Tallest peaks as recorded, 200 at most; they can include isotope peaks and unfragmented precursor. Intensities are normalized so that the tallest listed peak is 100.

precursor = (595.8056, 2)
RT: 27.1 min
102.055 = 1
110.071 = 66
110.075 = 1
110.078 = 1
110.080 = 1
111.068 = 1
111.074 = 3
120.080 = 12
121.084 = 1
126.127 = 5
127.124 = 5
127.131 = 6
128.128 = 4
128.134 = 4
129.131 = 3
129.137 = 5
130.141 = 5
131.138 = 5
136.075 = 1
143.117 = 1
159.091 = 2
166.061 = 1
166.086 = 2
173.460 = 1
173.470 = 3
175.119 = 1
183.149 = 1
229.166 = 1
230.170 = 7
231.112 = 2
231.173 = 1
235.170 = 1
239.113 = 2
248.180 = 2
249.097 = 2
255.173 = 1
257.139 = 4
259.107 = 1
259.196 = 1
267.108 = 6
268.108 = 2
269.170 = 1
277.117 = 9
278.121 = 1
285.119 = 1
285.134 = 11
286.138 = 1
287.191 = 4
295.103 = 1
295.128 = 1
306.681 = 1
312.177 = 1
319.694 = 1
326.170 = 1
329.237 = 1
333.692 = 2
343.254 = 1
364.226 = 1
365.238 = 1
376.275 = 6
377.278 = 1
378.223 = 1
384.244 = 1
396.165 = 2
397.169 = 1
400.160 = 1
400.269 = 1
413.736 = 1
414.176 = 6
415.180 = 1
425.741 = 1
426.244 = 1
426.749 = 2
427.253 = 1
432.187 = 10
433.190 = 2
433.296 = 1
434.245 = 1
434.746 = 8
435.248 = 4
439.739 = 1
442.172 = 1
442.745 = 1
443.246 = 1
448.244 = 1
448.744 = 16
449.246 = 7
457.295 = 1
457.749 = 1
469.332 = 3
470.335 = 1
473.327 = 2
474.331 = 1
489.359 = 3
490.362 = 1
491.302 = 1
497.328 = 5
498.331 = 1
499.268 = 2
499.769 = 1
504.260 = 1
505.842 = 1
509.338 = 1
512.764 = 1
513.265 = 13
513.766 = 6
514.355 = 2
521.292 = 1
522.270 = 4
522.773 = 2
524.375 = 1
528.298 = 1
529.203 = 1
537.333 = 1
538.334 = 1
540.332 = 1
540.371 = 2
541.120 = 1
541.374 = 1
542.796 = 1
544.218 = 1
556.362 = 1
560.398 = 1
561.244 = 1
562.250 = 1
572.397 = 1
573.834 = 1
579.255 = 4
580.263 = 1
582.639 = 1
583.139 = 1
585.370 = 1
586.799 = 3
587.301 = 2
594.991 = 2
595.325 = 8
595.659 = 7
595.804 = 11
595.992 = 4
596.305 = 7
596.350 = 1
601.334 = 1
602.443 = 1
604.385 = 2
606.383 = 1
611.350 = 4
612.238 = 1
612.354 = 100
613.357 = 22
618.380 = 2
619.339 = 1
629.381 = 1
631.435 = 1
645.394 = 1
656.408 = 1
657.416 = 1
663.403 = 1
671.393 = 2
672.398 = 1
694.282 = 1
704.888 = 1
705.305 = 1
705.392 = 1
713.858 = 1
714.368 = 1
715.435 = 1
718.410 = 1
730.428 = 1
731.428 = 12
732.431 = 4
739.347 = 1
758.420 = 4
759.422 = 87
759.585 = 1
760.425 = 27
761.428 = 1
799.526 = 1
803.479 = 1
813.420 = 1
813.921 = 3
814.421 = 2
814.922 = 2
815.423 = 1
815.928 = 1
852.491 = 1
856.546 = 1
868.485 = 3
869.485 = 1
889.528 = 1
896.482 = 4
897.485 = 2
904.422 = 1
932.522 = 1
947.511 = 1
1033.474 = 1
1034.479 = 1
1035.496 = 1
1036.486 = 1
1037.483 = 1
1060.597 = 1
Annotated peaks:
166.086	y1 +F
295.128	y2 +E
432.187	y3 +H
579.255	y4 +F
694.282	y5 +D
904.422	y7 +PI
287.191	b1 +[TMT6plex]-G
384.244	b2 +P
497.328	b3 +I
612.354	b4 +D
759.422	b5 +F
896.482	b6 +H
448.744	b6²⁺
513.265	b7²⁺ +E
277.117	y2-H2O
414.176	y3-H2O
561.244	y4-H2O
439.739	b6-H2O²⁺
504.260	b7-H2O²⁺
259.196	a1
469.332	a3
731.428	a5
868.485	a6
586.799	prec-H2O²⁺
595.804	prec²⁺
239.113	internal HE-CO
249.097	internal HE-H2O
257.139	internal FH-CO
267.108	internal HE
285.134	internal FH
326.170	internal PID
400.160	internal DFH
529.203	internal DFHE
102.055	immonium E
110.071	immonium H
120.080	immonium F
230.170	intact tag
126.127	reporter
127.124	reporter
127.131	reporter
128.128	reporter
128.134	reporter
129.131	reporter
129.137	reporter
130.141	reporter
131.138	reporter
121.084	immonium F isotope
231.173	intact tag isotope
278.121	y2-H2O isotope
286.138	internal FH isotope
415.180	y3-H2O isotope
433.190	y3 isotope
449.246	b6²⁺ isotope
470.335	a3 isotope
498.331	b3 isotope
513.766	b7²⁺ isotope
562.250	y4-H2O isotope
580.263	y4 isotope
587.301	prec-H2O²⁺ isotope
596.305	prec²⁺ isotope
613.357	b4 isotope
732.431	a5 isotope
760.425	b5 isotope
761.428	b5 2nd isotope
869.485	a6 isotope
897.485	b6 isotope
Proposed sequence: [TMT6plex]-GPIDFHEF
Certainty: high
Modifications: a TMT 6/10/11-plex tag on the N-terminus; Chemical formula: C54[13C]4H80N11[15N]O15; Calculated monoisotopic mass: 1189.5971 Da; Explained intensity: 76%; Cleavages seen: 7 of 7; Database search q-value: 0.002; Protein: Putative mitochondrial peroxiredoxin prx1 protein (CTHT_0047710, G0SAT5); Protein positions: 26-33; Organism: Chaetomium thermophilum; Order not shown by the fragments: none

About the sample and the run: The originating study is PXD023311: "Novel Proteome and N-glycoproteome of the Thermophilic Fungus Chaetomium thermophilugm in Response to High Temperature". Species sampled: Thermochaetoides thermophila. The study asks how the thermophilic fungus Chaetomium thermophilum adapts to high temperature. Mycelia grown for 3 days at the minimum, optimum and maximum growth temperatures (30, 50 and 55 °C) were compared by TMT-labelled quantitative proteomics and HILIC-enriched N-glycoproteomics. Protease used: trypsin. Instrument: Q Exactive Plus (fragmentation by HCD).